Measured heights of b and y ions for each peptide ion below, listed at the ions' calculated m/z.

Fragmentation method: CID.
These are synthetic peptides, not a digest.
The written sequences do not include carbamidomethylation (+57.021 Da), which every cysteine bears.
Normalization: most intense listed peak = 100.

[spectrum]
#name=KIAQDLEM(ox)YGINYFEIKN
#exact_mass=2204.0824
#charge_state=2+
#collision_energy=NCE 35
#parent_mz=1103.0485
M/Z|Relative intensity (%)|annotation
313.223|2|b3
374.240|17|y3
441.282|8|b4
503.282|15|y4
549.285|2|y9²⁺
556.309|40|b5
583.282|2|b10²⁺
630.817|3|y10²⁺
650.351|38|y5
669.393|26|b6
696.845|7|b12²⁺
704.334|7|y11²⁺
768.856|3|y12²⁺
778.377|33|b13²⁺
798.436|53|b7
813.414|33|y6
825.398|2|y13²⁺
851.911|11|b14²⁺
882.911|10|y14²⁺
916.432|47|b15²⁺
927.457|85|y7
945.471|34|b8
972.974|44|b16²⁺
982.459|17|y16²⁺
1037.022|39|b17²⁺
1039.001|24|y17²⁺
1040.541|30|y8
1108.534|28|b9
1165.556|25|b10
1260.626|59|y10
1278.640|100|b11
1392.683|56|b12
1407.661|49|y11
1536.704|32|y12
1555.746|54|b13
1649.788|51|y13
1702.815|47|b14
1764.815|21|y14
1831.857|71|b15
1892.874|6|y15
1944.941|61|b16
1963.911|11|y16

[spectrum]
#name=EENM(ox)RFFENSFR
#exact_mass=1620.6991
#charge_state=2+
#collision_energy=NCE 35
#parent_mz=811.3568
M/Z|Relative intensity (%)|annotation
259.092|1|b2
322.187|8|y2
373.135|2|b3
409.219|8|y3
412.174|1|b6²⁺
523.262|71|y4
550.229|2|b8²⁺
551.775|10|y8²⁺
607.251|3|b9²⁺
625.293|9|y9²⁺
650.767|68|b10²⁺
652.305|12|y5
676.272|7|b5
682.314|100|y10²⁺
724.301|9|b11²⁺
746.836|51|y11²⁺
799.373|20|y6
823.340|1|b6
946.442|31|y7
970.409|7|b7
1099.451|34|b8
1102.543|1|y8
1213.494|6|b9
1300.526|4|b10
1447.595|11|b11

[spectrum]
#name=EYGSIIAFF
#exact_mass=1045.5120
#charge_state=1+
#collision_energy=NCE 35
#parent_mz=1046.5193
M/Z|Relative intensity (%)|annotation
293.113|1|b2
313.155|1|y2
350.135|1|b3
384.192|5|y3
437.167|1|b4
497.276|6|y4
550.251|3|b5
610.360|2|y5
663.335|43|b6
697.392|2|y6
734.372|29|b7
754.413|2|y7
881.440|100|b8
917.477|1|y8

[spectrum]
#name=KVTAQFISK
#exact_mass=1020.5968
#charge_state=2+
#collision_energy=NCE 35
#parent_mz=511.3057
M/Z|Relative intensity (%)|annotation
147.113|1|y1
228.171|8|b2
234.145|12|y2
264.661|1|b5²⁺
329.218|2|b3
338.195|1|b6²⁺
347.200|4|y6²⁺
347.229|4|y3
394.737|1|b7²⁺
400.255|2|b4
438.253|2|b8²⁺
447.258|1|y8²⁺
494.297|15|y4
528.314|2|b5
622.356|7|y5
675.382|4|b6
693.393|16|y6
788.466|15|b7
794.441|100|y7
875.499|12|b8
893.509|71|y8

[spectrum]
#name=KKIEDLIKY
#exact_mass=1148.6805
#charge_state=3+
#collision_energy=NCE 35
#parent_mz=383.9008
M/Z|Relative intensity (%)|annotation
129.102|45|b2²⁺
182.081|80|y1
212.134|3|y3²⁺
257.197|2|b2
268.676|15|y4²⁺
307.679|19|b5²⁺
310.176|29|y2
326.189|4|y5²⁺
364.221|12|b6²⁺
370.281|3|b3
390.711|1|y6²⁺
420.763|4|b7²⁺
423.260|100|y3
447.253|5|y7²⁺
484.811|92|b8²⁺
499.324|4|b4
511.300|31|y8²⁺
536.344|45|y4
614.351|6|b5
651.371|17|y5
727.435|4|b6
780.414|1|y6
840.519|14|b7
893.498|1|y7

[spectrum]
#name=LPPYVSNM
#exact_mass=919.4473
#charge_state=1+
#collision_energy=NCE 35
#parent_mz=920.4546
M/Z|Relative intensity (%)|annotation
264.101|1|y2
308.197|2|b3
351.133|1|y3
450.202|3|y4
471.260|21|b4
570.329|100|b5
613.265|2|y5
657.361|21|b6
710.318|67|y6
771.404|45|b7
807.371|87|y7

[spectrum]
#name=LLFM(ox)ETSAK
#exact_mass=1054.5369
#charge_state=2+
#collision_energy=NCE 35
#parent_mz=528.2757
M/Z|Relative intensity (%)|annotation
218.150|1|y2
227.175|20|b2
268.140|1|y5²⁺
305.182|4|y3
341.657|1|y6²⁺
374.244|3|b3
406.230|6|y4
415.192|57|y7²⁺
471.734|10|y8²⁺
521.279|1|b4
535.272|3|y5
650.322|3|b5
682.308|14|y6
751.370|2|b6
829.376|100|y7
838.401|1|b7
909.439|2|b8
942.460|5|y8